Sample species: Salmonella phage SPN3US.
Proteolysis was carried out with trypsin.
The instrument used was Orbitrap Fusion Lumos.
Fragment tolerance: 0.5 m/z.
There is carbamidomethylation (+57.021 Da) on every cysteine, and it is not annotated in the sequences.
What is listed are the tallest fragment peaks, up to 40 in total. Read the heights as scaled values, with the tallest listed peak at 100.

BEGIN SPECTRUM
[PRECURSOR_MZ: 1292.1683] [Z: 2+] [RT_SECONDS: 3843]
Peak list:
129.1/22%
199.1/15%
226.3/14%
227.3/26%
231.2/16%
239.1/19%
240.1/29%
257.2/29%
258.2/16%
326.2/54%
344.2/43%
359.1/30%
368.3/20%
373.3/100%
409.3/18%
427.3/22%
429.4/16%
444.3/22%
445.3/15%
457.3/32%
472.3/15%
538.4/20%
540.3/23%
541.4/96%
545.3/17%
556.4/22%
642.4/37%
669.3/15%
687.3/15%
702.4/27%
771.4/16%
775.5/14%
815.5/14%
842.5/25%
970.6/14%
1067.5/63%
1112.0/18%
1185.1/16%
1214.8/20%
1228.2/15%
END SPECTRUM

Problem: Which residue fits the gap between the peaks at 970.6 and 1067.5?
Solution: The two peaks differ by 96.9; this matches proline (P), residue mass 97.1.

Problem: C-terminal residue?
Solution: The residue is lysine (K).

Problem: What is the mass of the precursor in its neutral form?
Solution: The calculation (m/z − 1.00728) × 2 returns 2582.322 Da.

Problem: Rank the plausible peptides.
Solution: ITELTEQKPEVTFPQAETPAPEK, high

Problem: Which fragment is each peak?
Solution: 129.1 -> y1-H2O, 326.2 -> b3-H2O, 344.2 -> b3, 373.3 -> y3, 427.3 -> y4-NH3, 444.3 -> y4, 457.3 -> b4, 540.3 -> b5-H2O, 541.4 -> y5, 642.4 -> y6, 669.3 -> b6-H2O, 687.3 -> b6, 771.4 -> y7, 815.5 -> b7, 842.5 -> y8, 970.6 -> y9, 1067.5 -> y10, 1185.1 -> y21++, 1214.8 -> y11

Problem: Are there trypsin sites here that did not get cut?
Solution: Zero.